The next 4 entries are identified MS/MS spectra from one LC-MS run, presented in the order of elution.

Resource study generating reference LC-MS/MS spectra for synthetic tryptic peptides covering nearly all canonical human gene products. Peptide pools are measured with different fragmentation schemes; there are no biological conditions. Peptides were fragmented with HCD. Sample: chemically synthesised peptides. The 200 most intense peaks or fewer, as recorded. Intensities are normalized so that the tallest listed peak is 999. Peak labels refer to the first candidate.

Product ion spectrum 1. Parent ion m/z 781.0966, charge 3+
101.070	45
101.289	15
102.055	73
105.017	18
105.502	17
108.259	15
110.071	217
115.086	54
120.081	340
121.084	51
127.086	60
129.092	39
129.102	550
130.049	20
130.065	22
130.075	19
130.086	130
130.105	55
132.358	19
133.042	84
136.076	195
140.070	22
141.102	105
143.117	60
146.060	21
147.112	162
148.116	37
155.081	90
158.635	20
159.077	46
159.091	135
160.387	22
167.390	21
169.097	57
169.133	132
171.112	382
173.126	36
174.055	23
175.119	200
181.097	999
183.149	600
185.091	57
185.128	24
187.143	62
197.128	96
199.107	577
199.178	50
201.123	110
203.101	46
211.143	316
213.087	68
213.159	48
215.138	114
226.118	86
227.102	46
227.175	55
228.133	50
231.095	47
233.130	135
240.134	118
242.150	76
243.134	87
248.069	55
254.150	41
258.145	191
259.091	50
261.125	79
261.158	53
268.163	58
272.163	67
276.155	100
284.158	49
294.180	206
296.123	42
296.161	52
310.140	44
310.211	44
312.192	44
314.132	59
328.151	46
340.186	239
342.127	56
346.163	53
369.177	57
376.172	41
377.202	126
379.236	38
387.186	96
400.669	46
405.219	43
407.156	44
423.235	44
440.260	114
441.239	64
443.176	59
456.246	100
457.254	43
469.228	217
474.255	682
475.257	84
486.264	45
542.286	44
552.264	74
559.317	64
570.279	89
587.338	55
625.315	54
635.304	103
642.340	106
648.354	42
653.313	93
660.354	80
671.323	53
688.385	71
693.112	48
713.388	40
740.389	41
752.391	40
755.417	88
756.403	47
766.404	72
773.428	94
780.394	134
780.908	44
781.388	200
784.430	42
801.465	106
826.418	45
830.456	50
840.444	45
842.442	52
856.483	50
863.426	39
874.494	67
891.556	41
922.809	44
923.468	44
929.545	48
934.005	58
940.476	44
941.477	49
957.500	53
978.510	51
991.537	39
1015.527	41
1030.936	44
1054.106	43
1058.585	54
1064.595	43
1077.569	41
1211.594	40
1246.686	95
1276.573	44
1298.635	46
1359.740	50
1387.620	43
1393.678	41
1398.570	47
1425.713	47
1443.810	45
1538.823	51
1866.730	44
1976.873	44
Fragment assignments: 102.06 -> E immonium, 129.10 -> y1-H2O, 130.09 -> y1-NH3, 147.11 -> y1, 148.12 -> y1 M+1, 171.11 -> a2, 181.10 -> b2-H2O, 199.11 -> b2, 258.15 -> y2-H2O, 276.16 -> y2, 294.18 -> b3-H2O, 310.14 -> int. PTE-H2O, 312.19 -> b3, 328.15 -> int. PTE, 340.19 -> int. PIE, 377.20 -> y3, 456.25 -> y4-H2O, 469.23 -> int. PIEE, 474.26 -> y4, 475.26 -> y4 M+1, 570.28 -> int. PIEET, 587.34 -> y5, 671.32 -> int. PIEETT, 688.39 -> y6, 801.47 -> y7, 1246.69 -> y11
Call: PTIPIEETTISTEKLTIPTEK
Certainty: 90%
Other possibilities: nothing close
Chemical formula: C104H177N23O37; Explained intensity: 37%; Residues whose order the peaks leave open: P1-T2, P4-I10, S11-K14

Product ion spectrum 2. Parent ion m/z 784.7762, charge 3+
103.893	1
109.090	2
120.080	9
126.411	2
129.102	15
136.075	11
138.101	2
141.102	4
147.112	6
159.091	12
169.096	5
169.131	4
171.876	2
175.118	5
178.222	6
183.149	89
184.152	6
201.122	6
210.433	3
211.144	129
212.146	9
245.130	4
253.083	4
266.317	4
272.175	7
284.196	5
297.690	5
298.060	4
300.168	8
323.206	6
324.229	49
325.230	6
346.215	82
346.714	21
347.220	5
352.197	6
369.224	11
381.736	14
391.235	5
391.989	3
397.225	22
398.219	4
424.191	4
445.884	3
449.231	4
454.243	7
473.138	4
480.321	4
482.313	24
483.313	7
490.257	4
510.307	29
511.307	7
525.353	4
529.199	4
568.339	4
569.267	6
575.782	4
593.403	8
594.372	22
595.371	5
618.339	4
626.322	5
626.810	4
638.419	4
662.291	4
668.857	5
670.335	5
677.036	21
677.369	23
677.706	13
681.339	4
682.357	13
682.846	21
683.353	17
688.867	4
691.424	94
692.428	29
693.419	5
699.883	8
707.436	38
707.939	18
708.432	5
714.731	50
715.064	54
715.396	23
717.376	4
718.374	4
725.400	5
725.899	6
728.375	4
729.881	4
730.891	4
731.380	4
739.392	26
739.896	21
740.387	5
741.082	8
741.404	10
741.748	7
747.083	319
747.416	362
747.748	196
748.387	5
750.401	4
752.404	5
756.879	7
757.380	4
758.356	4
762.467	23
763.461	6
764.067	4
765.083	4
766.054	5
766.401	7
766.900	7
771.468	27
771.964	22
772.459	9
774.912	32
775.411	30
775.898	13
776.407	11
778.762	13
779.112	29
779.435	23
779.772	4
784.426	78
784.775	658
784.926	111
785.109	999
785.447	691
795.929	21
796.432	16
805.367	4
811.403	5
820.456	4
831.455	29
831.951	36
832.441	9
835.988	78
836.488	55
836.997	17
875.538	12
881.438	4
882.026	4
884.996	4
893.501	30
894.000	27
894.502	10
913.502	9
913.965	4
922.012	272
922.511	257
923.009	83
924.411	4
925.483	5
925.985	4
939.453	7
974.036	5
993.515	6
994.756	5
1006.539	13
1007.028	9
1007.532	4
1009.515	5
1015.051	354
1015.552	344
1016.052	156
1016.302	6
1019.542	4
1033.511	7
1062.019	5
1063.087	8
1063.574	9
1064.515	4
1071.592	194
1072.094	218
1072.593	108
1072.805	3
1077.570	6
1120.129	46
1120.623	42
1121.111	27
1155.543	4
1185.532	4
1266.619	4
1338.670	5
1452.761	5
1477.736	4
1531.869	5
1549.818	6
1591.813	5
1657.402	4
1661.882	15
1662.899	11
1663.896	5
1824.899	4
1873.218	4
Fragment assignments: 141.10 -> int. AP-CO, 159.09 -> W immonium, 169.10 -> int. AP, 175.12 -> y1, 183.15 -> a2, 184.15 -> a2 M+1, 211.14 -> b2, 212.15 -> b2 M+1, 272.18 -> y2, 297.69 -> y5++, 300.17 -> int. LW, 323.21 -> int. PPK, 324.23 -> b3, 325.23 -> b3 M+1, 346.22 -> y6++, 346.71 -> y6++ M+1, 352.20 -> y3-NH3, 369.22 -> y3, 381.74 -> y7++, 397.23 -> int. PLW, 454.24 -> int. PLWG, 482.31 -> a4, 483.31 -> a4 M+1, 510.31 -> b4, 511.31 -> b4 M+1, 569.27 -> int. PLWGD, 594.37 -> y5, 595.37 -> y5 M+1, 677.04 -> y18+++, 677.37 -> y18+++ M+1, 677.71 -> y18+++ M+2, 682.36 -> b6, 682.85 -> b12++, 683.35 -> b12++ M+1, 691.42 -> y6, 692.43 -> y6 M+1, 707.44 -> y13++, 707.94 -> y13++ M+1, 714.73 -> y19+++, 715.06 -> y19+++ M+1, 715.40 -> y19+++ M+2, 739.39 -> b13++, 739.90 -> b13++ M+1, 747.08 -> y20+++, 747.42 -> y20+++ M+1, 747.75 -> y20+++ M+2, 762.47 -> y7, 771.47 -> y14++, 771.96 -> y14++ M+1, 772.46 -> y14++ M+2, 784.78 -> parent+++, 785.11 -> parent+++ M+1, 785.45 -> parent+++ M+2, 795.93 -> b14++, 796.43 -> b14++ M+1, 811.40 -> b7, 831.46 -> b15++, 831.95 -> b15++ M+1, 835.99 -> y15++, 836.49 -> y15++ M+1, 837.00 -> y15++ M+2, 875.54 -> y8, 885.00 -> y16-NH3++, 893.50 -> y16++, 894.00 -> y16++ M+1, 894.50 -> y16++ M+2, 913.50 -> y17-NH3++, 922.01 -> y17++, 922.51 -> y17++ M+1, 923.01 -> y17++ M+2, 939.45 -> b8, 1006.54 -> y18-NH3++, 1015.05 -> y18++, 1015.55 -> y18++ M+1, 1016.05 -> y18++ M+2, 1063.09 -> y19-NH3++, 1071.59 -> y19++, 1072.09 -> y19++ M+1, 1072.59 -> y19++ M+2, 1120.13 -> y20++, 1120.62 -> y20++ M+1, 1661.88 -> b15, 1662.90 -> b15 M+1, 1663.90 -> b15 M+2
Call: LPLWGDEQPRATLLAPPKPPR
Certainty: 99%
Other possibilities: nothing close
Chemical formula: C109H174N30O28; Explained intensity: 89%; Residues whose order the peaks leave open: P9-T12, P17-K18

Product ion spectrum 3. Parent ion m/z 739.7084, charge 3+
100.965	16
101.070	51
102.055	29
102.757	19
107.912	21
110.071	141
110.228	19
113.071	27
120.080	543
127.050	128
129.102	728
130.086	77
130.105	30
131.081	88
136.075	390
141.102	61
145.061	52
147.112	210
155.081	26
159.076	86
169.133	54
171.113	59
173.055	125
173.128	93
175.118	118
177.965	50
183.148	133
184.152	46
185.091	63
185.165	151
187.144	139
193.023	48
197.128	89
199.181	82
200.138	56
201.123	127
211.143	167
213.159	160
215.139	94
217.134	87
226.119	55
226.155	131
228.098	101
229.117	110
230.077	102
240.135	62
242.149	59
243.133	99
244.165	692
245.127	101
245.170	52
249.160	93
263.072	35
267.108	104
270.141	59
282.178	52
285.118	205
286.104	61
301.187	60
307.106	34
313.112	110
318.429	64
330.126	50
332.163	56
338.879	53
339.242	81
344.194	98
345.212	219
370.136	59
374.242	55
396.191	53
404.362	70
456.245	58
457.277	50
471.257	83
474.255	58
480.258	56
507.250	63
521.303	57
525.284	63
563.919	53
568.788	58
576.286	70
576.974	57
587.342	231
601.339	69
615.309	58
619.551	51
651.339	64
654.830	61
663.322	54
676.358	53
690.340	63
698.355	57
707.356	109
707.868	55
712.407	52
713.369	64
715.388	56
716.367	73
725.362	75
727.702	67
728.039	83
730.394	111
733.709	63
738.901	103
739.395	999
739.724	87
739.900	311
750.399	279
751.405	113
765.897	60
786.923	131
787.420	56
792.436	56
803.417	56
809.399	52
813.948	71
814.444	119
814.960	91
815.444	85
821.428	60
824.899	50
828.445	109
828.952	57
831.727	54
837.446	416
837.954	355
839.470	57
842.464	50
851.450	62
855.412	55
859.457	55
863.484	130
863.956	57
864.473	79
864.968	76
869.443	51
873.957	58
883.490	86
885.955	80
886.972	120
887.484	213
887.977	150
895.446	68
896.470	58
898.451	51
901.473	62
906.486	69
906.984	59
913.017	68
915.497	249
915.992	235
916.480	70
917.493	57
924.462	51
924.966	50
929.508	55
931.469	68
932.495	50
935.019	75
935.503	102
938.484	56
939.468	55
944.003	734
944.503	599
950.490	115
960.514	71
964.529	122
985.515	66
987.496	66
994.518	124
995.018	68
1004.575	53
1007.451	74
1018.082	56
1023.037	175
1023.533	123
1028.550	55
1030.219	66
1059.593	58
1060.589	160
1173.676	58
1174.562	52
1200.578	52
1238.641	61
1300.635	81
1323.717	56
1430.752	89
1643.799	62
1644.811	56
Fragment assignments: 102.06 -> E immonium, 120.08 -> F immonium, 129.10 -> y1-H2O, 130.09 -> y1-NH3, 130.11 -> y1-H2O M+1, 131.08 -> int. GT-CO, 136.08 -> Y immonium, 145.06 -> a2, 147.11 -> y1, 159.08 -> int. GT, 173.06 -> b2, 173.13 -> int. VT-CO, 187.14 -> int. TL-CO, 197.13 -> int. TL-H2O, 201.12 -> int. VT, 215.14 -> int. TL, 226.16 -> y2-H2O, 229.12 -> y4-NH3++, 230.08 -> b3, 243.13 -> int. LE, 244.17 -> y2, 245.17 -> y2 M+1, 313.11 -> b4-H2O, 345.21 -> y3, 370.14 -> b5-H2O, 396.19 -> int. FTF, 456.25 -> y4-H2O, 474.26 -> y4, 587.34 -> y5, 725.36 -> b15-H2O++, 733.71 -> parent-H2O+++, 750.40 -> y6, 751.41 -> y6 M+1, 786.92 -> y13++, 787.42 -> y13++ M+1, 828.45 -> y14-H2O++, 828.95 -> y14-H2O++ M+1, 837.45 -> y14++, 837.95 -> y14++ M+1, 863.48 -> y7, 906.49 -> y16-H2O++, 906.98 -> y16-H2O++ M+1, 915.50 -> y16++, 915.99 -> y16++ M+1, 944.00 -> y17++, 944.50 -> y17++ M+1, 964.53 -> y8, 985.52 -> y18-H2O++, 994.52 -> y18++, 995.02 -> y18++ M+1, 1023.04 -> y19++, 1023.53 -> y19++ M+1
Call: GDGTGGVTGRFTFTLYLETPK
Certainty: 99%
Other possibilities: nothing close
Chemical formula: C100H153N25O32; Explained intensity: 46%; Residues whose order the peaks leave open: G1-D2, G6-V7, G9-F13

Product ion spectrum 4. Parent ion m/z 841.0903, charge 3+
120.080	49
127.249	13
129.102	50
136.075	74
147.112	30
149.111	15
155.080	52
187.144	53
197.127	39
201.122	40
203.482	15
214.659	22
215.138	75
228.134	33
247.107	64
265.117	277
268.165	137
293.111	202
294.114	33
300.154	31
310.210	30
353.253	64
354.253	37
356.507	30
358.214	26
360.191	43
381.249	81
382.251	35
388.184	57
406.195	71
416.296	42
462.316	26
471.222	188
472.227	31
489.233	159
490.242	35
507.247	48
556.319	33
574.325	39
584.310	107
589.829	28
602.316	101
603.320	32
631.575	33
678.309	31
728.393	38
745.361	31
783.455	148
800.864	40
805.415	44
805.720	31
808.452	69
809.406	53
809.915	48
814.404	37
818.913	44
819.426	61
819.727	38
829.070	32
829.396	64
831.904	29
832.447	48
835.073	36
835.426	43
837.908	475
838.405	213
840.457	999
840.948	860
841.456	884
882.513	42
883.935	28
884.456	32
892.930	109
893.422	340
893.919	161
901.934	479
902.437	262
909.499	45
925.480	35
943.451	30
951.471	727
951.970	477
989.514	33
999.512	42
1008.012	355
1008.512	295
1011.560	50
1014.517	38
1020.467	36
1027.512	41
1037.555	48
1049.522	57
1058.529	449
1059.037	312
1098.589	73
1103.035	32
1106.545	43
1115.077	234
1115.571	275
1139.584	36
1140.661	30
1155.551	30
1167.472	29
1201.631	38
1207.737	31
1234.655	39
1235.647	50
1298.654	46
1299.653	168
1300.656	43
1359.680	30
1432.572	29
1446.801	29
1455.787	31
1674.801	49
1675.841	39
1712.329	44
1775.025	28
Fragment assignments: 120.08 -> F immonium, 129.10 -> y1-H2O, 136.08 -> Y immonium, 147.11 -> y1, 187.14 -> int. LT-CO, 197.13 -> int. LT-H2O, 215.14 -> int. LT, 228.13 -> int. VQ, 265.12 -> a2, 293.11 -> b2, 294.11 -> b2 M+1, 388.18 -> b3-H2O, 406.20 -> b3, 416.30 -> y3, 489.23 -> b4-H2O, 507.25 -> b4, 602.32 -> b5-H2O, 603.32 -> b5-H2O M+1, 783.46 -> y6, 809.41 -> y13++, 809.92 -> y13++ M+1, 829.40 -> y14-NH3++, 835.07 -> parent-H2O+++, 837.91 -> y14++, 838.41 -> y14++ M+1, 882.51 -> y7, 892.93 -> y15-H2O++, 893.42 -> y15-NH3++, 893.92 -> y15-NH3++ M+1, 901.93 -> y15++, 902.44 -> y15++ M+1, 951.47 -> y16++, 951.97 -> y16++ M+1, 999.51 -> y17-NH3++, 1008.01 -> y17++, 1008.51 -> y17++ M+1, 1011.56 -> y8, 1049.52 -> y18-H2O++, 1058.53 -> y18++, 1059.04 -> y18++ M+1, 1098.59 -> y9, 1115.08 -> y19++, 1115.57 -> y19++ M+1, 1674.80 -> y14
Call: EYLTLVQGEENFSEVYGFRLK
Certainty: 99%
Other possibilities: nothing close
Chemical formula: C116H173N27O36; Explained intensity: 55%; Residues whose order the peaks leave open: E1-Y2, E9-F12, Y16-F18, R19-L20